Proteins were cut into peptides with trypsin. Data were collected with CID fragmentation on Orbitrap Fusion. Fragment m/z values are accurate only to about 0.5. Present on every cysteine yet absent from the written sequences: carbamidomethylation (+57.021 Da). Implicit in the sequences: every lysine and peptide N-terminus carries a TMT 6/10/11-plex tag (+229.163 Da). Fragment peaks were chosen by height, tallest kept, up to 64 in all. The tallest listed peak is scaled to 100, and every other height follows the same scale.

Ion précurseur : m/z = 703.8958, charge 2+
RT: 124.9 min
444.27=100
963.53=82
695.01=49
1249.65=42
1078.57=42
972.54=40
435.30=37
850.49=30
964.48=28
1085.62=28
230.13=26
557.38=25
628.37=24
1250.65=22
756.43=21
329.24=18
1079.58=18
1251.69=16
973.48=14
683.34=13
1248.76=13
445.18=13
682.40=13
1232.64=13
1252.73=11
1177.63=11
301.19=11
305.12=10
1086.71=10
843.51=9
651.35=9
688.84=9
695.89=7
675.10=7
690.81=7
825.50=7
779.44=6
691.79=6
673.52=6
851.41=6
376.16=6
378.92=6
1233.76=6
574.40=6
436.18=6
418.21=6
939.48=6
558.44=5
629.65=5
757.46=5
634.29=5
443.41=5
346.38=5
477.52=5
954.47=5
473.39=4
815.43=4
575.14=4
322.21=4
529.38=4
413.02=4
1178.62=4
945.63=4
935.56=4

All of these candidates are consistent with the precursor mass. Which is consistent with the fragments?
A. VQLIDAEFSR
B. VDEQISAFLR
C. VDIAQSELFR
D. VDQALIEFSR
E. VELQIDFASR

VDIAQSELFR, option C. Matched ions (b and y): 5 for A, 8 for B, 16 for C, 8 for D and 3 for E.

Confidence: firm, 99%
Ion assignments:
301.19  a(1)
305.12  y(2)-NH3
322.21  y(2)
329.24  b(1)
418.21  y(3)-NH3
435.30  y(3)
436.18  y(3) iso1
444.27  b(2)
445.18  b(2) iso1
529.38  a(3)
557.38  b(3)
558.44  b(3) iso1
628.37  b(4)
634.29  y(5)-NH3
651.35  y(5)
695.01  prec-H2O 2+
756.43  b(5)
757.46  b(5) iso1
779.44  y(6)
815.43  a(6)
825.50  b(6)-H2O
843.51  b(6)
850.49  y(7)
851.41  y(7) iso1
945.63  y(8)-H2O
954.47  b(7)-H2O
963.53  y(8)
964.48  y(8) iso1
972.54  b(7)
973.48  b(7) iso1
1078.57  y(9)
1079.58  y(9) iso1
1085.62  b(8)
1086.71  b(8) iso1
1232.64  b(9)
1233.76  b(9) iso1